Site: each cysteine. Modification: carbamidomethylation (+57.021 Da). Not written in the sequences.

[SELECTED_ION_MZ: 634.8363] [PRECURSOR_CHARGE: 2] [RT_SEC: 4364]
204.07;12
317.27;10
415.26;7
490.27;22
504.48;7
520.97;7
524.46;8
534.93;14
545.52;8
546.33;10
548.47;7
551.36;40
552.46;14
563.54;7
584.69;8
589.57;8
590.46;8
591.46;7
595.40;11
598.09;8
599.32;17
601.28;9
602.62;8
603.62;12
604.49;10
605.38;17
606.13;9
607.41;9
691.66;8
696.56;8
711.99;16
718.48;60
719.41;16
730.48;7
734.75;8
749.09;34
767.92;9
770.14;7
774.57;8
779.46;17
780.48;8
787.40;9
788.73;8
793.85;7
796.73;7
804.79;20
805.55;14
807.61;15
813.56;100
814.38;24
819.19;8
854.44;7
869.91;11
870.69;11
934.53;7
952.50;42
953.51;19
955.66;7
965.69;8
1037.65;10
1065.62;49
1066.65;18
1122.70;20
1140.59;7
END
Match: FRADIDSFIGK - very strong, 99%
Formula: C58H89N15O17 | Monoisotopic mass: 1267.6561 Da | Precursor error: +1.5 ppm | Explained intensity: 40% | From protein: ABC3 transporter permease C-terminal domain-containing protein (mhp452, Q600K3) | Organism: Mesomycoplasma hyopneumoniae | Observed mass: 1267.658 Da
What each peak is: y2 at 204.07, y3 at 317.27, b4 at 490.27, y5 at 551.36, y5 13C at 552.46, b6 at 718.48, b6 13C at 719.41, y7 at 779.46, y7 13C at 780.48, b7-18 at 787.40, b8-18 at 934.53, b8 at 952.50, b8 13C at 953.51, y9 at 965.69, a9 at 1037.65, b9 at 1065.62, b9 13C at 1066.65, b10 at 1122.70

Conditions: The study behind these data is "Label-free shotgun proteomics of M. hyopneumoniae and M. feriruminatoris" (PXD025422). The study's record names Mesomycoplasma hyopneumoniae 232 and Mycoplasma feriruminatoris. Sample conditions: strain: 232; material: cells; medium: Hayflick medium without glucose with 0.5% sodium pyruvate; time: 48 h growth. The digesting enzyme was trypsin. Spectra were acquired by CID fragmentation; the instrument was LTQ Orbitrap Velos. Fragment masses are of low resolution, good to about 0.5 m/z.